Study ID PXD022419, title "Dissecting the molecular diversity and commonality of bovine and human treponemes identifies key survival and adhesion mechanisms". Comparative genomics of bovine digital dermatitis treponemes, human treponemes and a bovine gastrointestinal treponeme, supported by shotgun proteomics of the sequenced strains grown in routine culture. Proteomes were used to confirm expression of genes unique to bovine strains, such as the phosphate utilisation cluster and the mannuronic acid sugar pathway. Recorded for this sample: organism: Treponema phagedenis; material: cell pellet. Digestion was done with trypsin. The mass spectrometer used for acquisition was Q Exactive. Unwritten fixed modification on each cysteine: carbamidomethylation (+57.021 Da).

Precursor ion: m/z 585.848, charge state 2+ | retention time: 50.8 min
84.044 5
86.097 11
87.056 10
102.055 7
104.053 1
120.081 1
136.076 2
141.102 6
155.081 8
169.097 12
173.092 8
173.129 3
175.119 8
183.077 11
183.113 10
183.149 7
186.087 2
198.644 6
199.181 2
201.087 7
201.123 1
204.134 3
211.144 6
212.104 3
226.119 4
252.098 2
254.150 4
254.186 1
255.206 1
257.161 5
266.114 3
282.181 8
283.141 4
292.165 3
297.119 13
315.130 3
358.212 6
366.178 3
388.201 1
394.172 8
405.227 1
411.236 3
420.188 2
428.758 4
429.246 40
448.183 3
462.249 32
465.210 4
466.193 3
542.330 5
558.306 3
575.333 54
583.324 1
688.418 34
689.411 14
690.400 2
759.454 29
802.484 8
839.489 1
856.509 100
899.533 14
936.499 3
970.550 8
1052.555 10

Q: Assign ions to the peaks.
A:
y2 +GK: 204.134
y4 +PQ: 429.246
y5 +I: 542.330
y7 +LF: 802.484
y8 +P: 899.533
b2 +VT: 201.123
y4-H2O: 411.236
b2-H2O: 183.113
b3-H2O: 254.150
a2: 173.129
imm. Q-NH3: 84.044
imm. L/I: 86.097
imm. F: 120.081

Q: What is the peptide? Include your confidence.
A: VTAPLFIPQGK
Est. probability: 99%
Probably mixed in: EANPAILGMVR [z=2] - y1 175.119, b2 201.087, b3 315.130, y3 405.227, y4 462.249, y5 575.333, y6 688.418, y7 759.454, y8 856.509, y9 970.550